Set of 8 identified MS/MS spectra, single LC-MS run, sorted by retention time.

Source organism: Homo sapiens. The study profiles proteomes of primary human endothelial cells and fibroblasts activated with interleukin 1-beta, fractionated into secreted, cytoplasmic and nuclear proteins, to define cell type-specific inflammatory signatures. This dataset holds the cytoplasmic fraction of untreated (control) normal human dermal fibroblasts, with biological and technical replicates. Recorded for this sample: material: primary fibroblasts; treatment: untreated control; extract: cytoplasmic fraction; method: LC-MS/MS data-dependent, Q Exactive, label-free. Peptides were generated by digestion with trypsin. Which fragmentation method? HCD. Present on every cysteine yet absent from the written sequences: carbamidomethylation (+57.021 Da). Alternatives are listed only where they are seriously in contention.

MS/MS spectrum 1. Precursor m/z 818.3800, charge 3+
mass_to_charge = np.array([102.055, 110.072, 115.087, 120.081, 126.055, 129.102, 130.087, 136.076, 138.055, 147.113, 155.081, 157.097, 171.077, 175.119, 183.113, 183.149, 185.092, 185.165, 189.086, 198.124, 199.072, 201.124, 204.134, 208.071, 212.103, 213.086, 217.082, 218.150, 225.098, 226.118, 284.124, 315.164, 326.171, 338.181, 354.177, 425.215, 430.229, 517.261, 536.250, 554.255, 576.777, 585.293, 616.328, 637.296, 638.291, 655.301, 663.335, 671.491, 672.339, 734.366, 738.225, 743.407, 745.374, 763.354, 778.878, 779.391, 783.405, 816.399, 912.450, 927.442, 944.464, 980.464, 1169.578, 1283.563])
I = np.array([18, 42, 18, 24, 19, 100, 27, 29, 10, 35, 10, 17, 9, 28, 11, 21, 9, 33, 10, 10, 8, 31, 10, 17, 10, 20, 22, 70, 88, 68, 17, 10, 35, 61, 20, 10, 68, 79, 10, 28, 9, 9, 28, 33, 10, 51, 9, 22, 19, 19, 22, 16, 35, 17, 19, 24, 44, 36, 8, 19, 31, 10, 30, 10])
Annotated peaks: y1 (147.113), y2 (218.150), y4 (430.229), y5 (517.261), y6 (616.328), y7 (745.374), y8 (816.399), y9 (944.464), y11 (1169.578), y11++ (585.293), b2 (225.098), b3 (338.181), b4 (425.215), b5 (554.255), b6 (655.301), b9 (980.464), b12 (1283.563), y1-H2O (129.102), y1-NH3 (130.087), y2-NH3 (201.124), y3-H2O (315.164), y9-NH3 (927.442), y11-NH3++ (576.777), b5-H2O (536.250), b6-H2O (637.296), internal-SP-CO (157.097), internal-SP (185.092), internal-SE-CO (189.086), internal-PQ-CO (198.124), internal-SE-H2O (199.072), internal-PD (213.086), internal-SE (217.082), internal-PQ (226.118), internal-PDA (284.124), internal-PLD (326.171), internal-PQQ (354.177), immonium E (102.055), immonium H (110.072)
Plausible peptides:
1. SHISETPLDSESPQQAEVSPDAK at M+1: very likely
Modified residues: none
Bond coverage: 15 of 22
Species: Homo sapiens

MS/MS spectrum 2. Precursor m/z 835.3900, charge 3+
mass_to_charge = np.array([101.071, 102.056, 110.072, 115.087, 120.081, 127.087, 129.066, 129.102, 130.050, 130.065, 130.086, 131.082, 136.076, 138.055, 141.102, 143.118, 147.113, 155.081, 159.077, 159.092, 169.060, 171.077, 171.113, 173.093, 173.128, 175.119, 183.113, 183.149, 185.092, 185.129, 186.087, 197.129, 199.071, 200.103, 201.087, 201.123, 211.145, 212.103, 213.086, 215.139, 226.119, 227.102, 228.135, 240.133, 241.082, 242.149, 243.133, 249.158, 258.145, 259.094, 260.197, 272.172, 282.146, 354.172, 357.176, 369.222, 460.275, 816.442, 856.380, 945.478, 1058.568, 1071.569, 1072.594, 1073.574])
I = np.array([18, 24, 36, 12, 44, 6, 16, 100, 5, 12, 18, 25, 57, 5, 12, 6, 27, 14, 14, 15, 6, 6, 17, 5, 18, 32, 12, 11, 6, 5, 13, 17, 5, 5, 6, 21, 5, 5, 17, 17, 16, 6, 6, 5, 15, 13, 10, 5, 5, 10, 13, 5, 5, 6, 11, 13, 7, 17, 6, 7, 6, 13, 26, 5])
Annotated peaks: y1 (147.113), y2 (260.197), y4 (460.275), y7 (816.442), y8 (945.478), y9 (1058.568), y1-H2O (129.102), y1-NH3 (130.086), b2-H2O (169.060), b3-H2O (282.146), b8-H2O (856.380), a1 (102.056), a2 (159.077), immonium Q (101.071)
Plausible peptides:
1. EGLKM(+15.99)SPDEGQEELEEVQAELK: very likely
Modified residues: oxidation on M5
Bond coverage: 6 of 21
Species: Homo sapiens

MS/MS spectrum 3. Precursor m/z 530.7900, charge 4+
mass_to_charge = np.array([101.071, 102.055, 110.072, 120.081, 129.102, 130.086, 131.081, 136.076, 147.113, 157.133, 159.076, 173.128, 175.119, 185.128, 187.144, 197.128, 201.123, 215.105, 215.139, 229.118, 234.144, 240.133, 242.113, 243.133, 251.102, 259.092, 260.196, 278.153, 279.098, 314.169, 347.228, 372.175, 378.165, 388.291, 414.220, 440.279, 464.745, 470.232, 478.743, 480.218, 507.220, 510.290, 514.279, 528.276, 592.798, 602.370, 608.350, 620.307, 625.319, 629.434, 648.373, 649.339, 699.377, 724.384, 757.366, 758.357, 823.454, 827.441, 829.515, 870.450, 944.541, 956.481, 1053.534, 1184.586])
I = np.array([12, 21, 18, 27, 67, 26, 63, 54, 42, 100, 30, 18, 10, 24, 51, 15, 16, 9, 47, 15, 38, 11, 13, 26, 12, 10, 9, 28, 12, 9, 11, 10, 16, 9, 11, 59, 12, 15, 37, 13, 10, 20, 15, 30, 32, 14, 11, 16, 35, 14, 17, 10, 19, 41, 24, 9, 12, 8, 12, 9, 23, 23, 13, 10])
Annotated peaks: y1 (147.113), y2 (234.144), y3 (347.228), y4 (510.290), y5 (625.319), y6 (724.384), y7 (823.454), b6 (699.377), b7 (827.441), b7++ (414.220), b8 (956.481), b8++ (478.743), b9++ (528.276), b10 (1184.586), b10++ (592.798), b11++ (649.339), y1-H2O (129.102), y1-NH3 (130.086), b8-NH3++ (470.232), internal-VVD (314.169), internal-VDY (378.165), immonium Q (101.071), immonium E (102.055), immonium Y (136.076)
Plausible peptides:
1. KLRGEDQEVELVVDYISK: very likely
Modified residues: none
Bond coverage: 12 of 17
Species: Homo sapiens

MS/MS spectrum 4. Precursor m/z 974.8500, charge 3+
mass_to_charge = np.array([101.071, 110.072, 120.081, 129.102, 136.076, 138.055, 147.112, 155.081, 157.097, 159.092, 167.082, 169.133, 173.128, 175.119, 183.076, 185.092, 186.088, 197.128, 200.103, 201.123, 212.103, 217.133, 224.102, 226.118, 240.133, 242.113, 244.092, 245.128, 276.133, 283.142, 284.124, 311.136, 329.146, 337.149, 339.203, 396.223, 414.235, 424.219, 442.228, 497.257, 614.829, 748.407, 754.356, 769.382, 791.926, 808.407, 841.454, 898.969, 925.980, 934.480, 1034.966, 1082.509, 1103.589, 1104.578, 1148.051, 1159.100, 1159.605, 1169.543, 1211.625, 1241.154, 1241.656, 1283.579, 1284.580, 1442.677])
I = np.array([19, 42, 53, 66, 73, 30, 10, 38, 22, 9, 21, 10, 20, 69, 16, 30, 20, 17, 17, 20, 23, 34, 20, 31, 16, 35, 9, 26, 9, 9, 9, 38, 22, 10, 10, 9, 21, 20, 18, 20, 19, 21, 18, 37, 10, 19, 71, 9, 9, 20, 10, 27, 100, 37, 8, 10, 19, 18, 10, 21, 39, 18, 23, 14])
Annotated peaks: y1 (175.119), y11++ (614.829), y14++ (748.407), y15++ (791.926), y16++ (841.454), y17++ (898.969), y18++ (934.480), y21++ (1103.589), y23++ (1241.154), b2 (185.092), b3 (242.113), b4 (329.146), b5 (442.228), y11-NH3 (1211.625), y18-NH3++ (925.980), y22-NH3++ (1159.100), b2-H2O (167.082), b3-H2O (224.102), b4-H2O (311.136), b5-H2O (424.219), a2 (157.097), a5 (414.235), internal-PG (155.081), internal-SI-CO (173.128), internal-AQ (200.103), internal-SI (201.123), internal-QP (226.118), internal-PAA (240.133), internal-FQ (276.133), internal-PQL (339.203), immonium Q (101.071), immonium F (120.081), y22-NH3++ iso1 (1159.605), y23++ iso1 (1241.656)
Plausible peptides:
1. SPGSIFQPQLADVSPGLPAAQAQPSFRR: very likely
Modified residues: none
Bond coverage: 12 of 27
Species: Homo sapiens

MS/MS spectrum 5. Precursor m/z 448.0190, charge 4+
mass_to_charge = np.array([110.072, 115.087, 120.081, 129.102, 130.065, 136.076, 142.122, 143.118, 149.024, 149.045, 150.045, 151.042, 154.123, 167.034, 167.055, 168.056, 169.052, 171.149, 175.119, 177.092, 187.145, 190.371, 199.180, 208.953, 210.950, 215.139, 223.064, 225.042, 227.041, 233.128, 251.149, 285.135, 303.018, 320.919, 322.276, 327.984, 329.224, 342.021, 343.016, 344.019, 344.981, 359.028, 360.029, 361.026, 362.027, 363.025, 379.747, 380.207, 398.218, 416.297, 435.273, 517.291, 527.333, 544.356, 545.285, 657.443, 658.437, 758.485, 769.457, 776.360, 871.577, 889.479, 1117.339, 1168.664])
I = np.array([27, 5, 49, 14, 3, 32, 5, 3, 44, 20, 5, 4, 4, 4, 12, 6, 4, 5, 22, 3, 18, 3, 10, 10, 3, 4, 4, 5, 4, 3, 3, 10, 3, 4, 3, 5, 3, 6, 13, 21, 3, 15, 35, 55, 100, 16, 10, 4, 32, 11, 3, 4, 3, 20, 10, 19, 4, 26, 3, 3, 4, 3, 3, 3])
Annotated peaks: y1 (175.119), y3 (416.297), y4 (544.356), y5 (657.443), y5++ (329.224), y6 (758.485), y6++ (379.747), y7 (871.577), b3 (398.218), b4 (545.285), y4-NH3 (527.333), b3-H2O (380.207), a4 (517.291), immonium H (110.072), immonium F (120.081), immonium Y (136.076)
Plausible peptides:
1. FLHFPYLLTLQLKR: near certain
Modified residues: none
Bond coverage: 8 of 13
Species: Homo sapiens

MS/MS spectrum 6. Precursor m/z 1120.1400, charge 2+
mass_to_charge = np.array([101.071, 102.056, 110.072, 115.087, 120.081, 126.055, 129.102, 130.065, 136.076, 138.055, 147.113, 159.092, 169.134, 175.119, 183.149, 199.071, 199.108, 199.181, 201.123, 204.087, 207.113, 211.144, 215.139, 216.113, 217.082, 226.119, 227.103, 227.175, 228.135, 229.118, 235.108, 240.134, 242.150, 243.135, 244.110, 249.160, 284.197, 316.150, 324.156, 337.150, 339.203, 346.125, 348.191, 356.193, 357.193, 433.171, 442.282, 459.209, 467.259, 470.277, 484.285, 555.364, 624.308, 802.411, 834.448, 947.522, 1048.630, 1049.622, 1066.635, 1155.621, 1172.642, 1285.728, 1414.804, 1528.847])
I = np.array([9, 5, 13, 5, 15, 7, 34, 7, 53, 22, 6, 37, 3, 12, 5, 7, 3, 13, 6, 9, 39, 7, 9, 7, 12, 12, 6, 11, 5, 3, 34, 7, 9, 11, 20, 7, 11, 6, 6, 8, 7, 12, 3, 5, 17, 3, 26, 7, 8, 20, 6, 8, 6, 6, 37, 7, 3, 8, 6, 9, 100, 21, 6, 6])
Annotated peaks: y1 (175.119), y5 (624.308), y7 (834.448), y8 (947.522), y10 (1172.642), y11 (1285.728), b2 (227.175), b3 (284.197), b4 (470.277), b9 (1066.635), y10-NH3 (1155.621), b9-H2O (1048.630), b9-NH3 (1049.622), a2 (199.181), a4 (442.282), internal-LPQ (339.203), internal-IQN (356.193), internal-LGW (357.193), internal-IQNK (484.285), immonium Q (101.071), immonium F (120.081), immonium W (159.092)
Plausible peptides:
1. LLGWIQNKLPQLPITNFSR at M+1: very likely
Modified residues: none
Bond coverage: 9 of 18
Species: Homo sapiens

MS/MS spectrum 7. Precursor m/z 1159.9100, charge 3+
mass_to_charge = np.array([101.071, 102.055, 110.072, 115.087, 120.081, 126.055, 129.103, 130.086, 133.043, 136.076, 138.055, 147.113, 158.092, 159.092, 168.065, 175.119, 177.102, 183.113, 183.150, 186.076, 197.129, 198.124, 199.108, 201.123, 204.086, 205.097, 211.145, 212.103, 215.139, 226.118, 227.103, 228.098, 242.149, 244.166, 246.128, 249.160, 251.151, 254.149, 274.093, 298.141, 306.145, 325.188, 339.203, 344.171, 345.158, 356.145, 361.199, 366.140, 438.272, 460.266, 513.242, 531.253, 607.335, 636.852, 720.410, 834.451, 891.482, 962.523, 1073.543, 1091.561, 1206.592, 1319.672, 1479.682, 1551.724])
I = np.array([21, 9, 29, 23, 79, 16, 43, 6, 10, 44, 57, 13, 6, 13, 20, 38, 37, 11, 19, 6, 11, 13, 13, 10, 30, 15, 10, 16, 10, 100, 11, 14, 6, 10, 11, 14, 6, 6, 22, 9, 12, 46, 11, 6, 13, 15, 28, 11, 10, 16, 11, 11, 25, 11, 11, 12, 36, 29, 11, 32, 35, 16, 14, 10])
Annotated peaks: y1 (175.119), y2 (361.199), y3 (460.266), y4 (607.335), y7 (891.482), y8 (962.523), y9 (1091.561), y10 (1206.592), y11 (1319.672), b2 (205.097), b3 (306.145), y1-NH3 (158.092), y2-NH3 (344.171), y9-H2O (1073.543), b4-H2O (345.158), b6-H2O (531.253), a2 (177.102), internal-PQ-CO (198.124), internal-PQ (226.118), internal-QL (242.149), internal-HL (251.151), internal-PQL (339.203), immonium Q (101.071), immonium E (102.055), immonium H (110.072), immonium F (120.081), immonium C(cam) (133.043), immonium W (159.092)
Plausible peptides:
1. GFTGSVADLAFAHLNSPQLACLDEAGNLFVWR at M+1: very likely
Modified residues: only the fixed ones
Bond coverage: 11 of 31
Species: Homo sapiens

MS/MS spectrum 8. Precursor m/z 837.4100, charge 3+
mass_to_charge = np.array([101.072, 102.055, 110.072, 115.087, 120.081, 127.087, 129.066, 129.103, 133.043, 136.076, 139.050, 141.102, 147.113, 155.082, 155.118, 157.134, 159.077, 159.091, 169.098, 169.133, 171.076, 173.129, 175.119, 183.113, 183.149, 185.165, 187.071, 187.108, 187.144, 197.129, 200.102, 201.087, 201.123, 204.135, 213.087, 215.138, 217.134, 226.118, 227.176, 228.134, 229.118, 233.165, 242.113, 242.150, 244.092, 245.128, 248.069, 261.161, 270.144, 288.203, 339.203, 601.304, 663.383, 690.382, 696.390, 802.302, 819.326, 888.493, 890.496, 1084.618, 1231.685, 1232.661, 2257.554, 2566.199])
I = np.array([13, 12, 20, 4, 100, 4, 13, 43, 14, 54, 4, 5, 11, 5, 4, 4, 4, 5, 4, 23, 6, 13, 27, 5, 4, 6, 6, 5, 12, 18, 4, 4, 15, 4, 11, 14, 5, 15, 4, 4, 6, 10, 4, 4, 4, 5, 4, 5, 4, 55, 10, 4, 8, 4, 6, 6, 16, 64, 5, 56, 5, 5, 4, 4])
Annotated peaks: y1 (175.119), y2 (288.203), y5 (663.383), y7 (888.493), y9 (1084.618), y10 (1231.685), b2 (200.102), b8 (819.326), b8-NH3 (802.302), internal-VS-H2O (169.098), internal-PV-CO (169.133), internal-VS (187.108), internal-PV (197.129), internal-DL-CO (201.123), internal-FP-CO (217.134), internal-PQ (226.118), internal-DL (229.118), internal-IF-CO (233.165), internal-QL (242.150), internal-QD (244.092), internal-FP (245.128), internal-SC (248.069), internal-IF (261.161), internal-PQL (339.203), immonium Q (101.072), immonium F (120.081), immonium C(cam) (133.043)
Plausible peptides:
1. AQGQDGDFVSCIFPVPQLFDLR at M+1: very likely
Modified residues: only the fixed ones
Bond coverage: 8 of 21
Species: Homo sapiens